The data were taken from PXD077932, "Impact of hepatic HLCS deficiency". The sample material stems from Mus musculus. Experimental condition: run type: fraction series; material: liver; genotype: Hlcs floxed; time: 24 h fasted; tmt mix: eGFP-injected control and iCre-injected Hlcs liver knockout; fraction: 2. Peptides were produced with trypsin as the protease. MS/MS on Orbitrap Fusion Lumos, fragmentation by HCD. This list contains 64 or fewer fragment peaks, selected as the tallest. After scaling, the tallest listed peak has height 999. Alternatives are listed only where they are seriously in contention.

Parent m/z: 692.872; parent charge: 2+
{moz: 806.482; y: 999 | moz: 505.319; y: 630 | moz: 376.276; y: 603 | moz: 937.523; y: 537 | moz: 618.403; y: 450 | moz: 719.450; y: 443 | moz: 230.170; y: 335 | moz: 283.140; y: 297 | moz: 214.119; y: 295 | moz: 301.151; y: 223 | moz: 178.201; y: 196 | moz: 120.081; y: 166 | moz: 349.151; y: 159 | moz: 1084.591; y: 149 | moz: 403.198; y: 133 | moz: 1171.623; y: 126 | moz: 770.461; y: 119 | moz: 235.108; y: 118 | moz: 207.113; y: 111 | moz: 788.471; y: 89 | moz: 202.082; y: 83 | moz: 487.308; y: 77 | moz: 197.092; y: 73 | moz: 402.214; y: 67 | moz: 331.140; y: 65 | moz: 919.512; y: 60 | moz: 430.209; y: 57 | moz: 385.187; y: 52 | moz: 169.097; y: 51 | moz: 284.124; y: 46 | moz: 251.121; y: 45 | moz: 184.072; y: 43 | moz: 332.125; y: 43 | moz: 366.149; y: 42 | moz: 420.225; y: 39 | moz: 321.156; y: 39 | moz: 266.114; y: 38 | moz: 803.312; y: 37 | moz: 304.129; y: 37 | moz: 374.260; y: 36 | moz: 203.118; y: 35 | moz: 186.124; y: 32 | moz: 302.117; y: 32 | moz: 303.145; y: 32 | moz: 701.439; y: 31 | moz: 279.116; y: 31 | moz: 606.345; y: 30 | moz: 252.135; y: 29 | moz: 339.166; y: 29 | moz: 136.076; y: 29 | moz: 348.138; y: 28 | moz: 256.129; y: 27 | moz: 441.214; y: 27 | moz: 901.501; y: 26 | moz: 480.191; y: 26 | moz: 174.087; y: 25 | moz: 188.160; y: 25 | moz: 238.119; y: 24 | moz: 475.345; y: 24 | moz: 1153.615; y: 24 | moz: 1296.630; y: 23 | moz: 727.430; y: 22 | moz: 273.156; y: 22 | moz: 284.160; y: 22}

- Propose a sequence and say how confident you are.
  #1 VNSFMSTLEK[TMT6plex] (confidence 99%)

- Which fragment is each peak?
  120.081 → immonium F
174.087 → internal NS-CO
184.072 → internal NS-H2O
186.124 → a2
197.092 → b2-NH3
202.082 → internal NS
207.113 → internal SF-CO
214.119 → b2
230.170 → tag ion
235.108 → internal SF
251.121 → internal FM-CO
273.156 → a3
279.116 → internal FM
283.140 → b3-H2O
284.124 → b3-NH3
301.151 → b3
331.140 → internal NSF-H2O
348.138 → internal SFM-H2O
349.151 → internal NSF
366.149 → internal SFM
376.276 → y1
430.209 → b4-H2O
480.191 → internal NSFM
487.308 → y2-H2O
505.319 → y2
618.403 → y3
701.439 → y4-H2O
719.450 → y4
788.471 → y5-H2O
806.482 → y5
919.512 → y6-H2O
937.523 → y6
1084.591 → y7
1153.615 → y8-H2O
1171.623 → y8

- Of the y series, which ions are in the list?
  y1, y2, y3, y4, y5, y6, y7 and y8.

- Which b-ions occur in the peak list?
  b2 and b3.

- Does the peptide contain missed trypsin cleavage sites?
  No missed cleavages.

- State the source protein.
  Apolipoprotein A-IV (Apoa4, P06728), residues 351 to 360.